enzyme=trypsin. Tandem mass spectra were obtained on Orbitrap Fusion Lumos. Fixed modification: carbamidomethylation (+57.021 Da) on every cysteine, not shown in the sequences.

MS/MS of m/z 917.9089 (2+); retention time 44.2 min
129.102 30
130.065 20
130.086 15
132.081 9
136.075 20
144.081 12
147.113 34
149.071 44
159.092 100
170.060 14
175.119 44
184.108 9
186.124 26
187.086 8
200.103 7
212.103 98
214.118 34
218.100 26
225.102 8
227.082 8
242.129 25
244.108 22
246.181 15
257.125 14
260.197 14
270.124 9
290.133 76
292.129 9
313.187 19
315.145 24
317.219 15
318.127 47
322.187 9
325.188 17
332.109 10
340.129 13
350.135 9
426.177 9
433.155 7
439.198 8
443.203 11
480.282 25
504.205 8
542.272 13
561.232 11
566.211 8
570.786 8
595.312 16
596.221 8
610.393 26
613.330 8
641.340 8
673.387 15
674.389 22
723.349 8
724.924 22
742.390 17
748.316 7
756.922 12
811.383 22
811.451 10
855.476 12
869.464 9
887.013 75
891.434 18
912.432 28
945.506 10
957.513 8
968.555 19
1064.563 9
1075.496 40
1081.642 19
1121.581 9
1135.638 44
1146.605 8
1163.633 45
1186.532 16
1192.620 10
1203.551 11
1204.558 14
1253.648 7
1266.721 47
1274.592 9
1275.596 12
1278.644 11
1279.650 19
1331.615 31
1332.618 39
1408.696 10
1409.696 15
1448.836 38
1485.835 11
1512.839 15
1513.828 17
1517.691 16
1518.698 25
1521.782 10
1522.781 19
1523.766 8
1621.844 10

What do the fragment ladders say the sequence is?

For precursor m/z 917.9089 and charge 2+: neutral mass 1833.803 Da.

Reading from the C-terminal end, the y series starts at water plus a proton (19.018):
y1 147.113: +128.095 = K
y2 246.181: +99.068 = V
y3 317.219: +71.038 = A
y4 480.282: +163.063 = Y
y5 595.312: +115.030 = D
y7 811.383: +216.071 = a gap consistent with D + T, or E + S
y8 912.432: +101.049 = T
y9 1075.496: +163.064 = Y
y10 1203.551: +128.055 = Q
y11 1274.592: +71.041 = A
y12 1331.615: +57.023 = G
y13 1517.691: +186.076 = W
Last y -> MH+ (whole peptide): 317.12 = a gap consistent with M + W

b-ion series, N-terminus onward, starting at 1.007 (a proton):
b2 318.127: +317.120 = a gap consistent with M + W
b3 504.205: +186.078 = W
b4 561.232: +57.027 = G

Together the steps give [317.120 Da]WGAQYT[216.071 Da]DYAVK, with each open stretch written as its mass.

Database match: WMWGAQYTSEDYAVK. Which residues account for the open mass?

Gap 317.120 -> WM (317.120)
Gap 216.071 -> SE (216.075)
The peptide's calculated mass is 1833.803 Da.

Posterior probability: 0.99
Identified fragments: 129.10 y1-H2O; 130.09 y1-NH3; 136.08 imm. Y; 147.11 y1; 159.09 imm. W; 246.18 y2; 257.13 GAQ internal; 290.13 a2; 315.15 WGA internal; 317.22 y3; 318.13 b2; 332.11 SED internal; 350.14 DYA internal; 433.16 TSED internal; 443.20 WGAQ internal; 480.28 y4; 504.21 b3; 561.23 b4; 595.31 y5; 811.38 y7; 912.43 y8; 1075.50 y9; 1186.53 y10-NH3; 1203.55 y10; 1204.56 y10 M+1; 1274.59 y11; 1275.60 y11 M+1; 1331.62 y12; 1332.62 y12 M+1; 1517.69 y13; 1518.70 y13 M+1